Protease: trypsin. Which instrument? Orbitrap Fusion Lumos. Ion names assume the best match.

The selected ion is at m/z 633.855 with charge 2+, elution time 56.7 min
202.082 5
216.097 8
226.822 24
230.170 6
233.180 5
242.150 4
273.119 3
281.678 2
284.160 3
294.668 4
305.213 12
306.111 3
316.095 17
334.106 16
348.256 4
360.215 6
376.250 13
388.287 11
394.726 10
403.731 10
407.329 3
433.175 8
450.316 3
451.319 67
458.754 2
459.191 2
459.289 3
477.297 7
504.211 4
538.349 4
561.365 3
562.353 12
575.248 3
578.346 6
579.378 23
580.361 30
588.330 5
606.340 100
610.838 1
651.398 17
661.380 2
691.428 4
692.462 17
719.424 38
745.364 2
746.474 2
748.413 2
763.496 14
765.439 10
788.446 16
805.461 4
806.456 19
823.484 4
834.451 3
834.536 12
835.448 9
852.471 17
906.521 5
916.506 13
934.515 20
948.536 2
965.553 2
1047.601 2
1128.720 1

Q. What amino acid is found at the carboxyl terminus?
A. Lysine, symbol K.

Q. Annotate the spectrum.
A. y1 +K[TMTpro] at 451.319; y2 +Q at 579.378; y3 +L at 692.462; y4 +A at 763.496; y5 +A at 834.536; b3 +DSM at 334.106; b4 +V at 433.175; b5 +A at 504.211; b6 +A at 575.248; y2-H2O at 561.365; y2-NH3 at 562.353; y4-NH3 at 746.474; b3-H2O at 316.095; a3 at 306.111; int. VAA at 242.150; tag ion at 305.213

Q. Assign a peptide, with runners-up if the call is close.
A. DSMVAALQK[TMTpro] (0.99)

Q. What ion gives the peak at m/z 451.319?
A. The peak at m/z 451.319 comes from y1, that is, the last residue (K), charge 1+.

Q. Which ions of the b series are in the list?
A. b3, b4, b5 and b6.

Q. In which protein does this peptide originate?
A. Protease HtpX homolog (htpX, Q6MNG9), residues 239 to 247.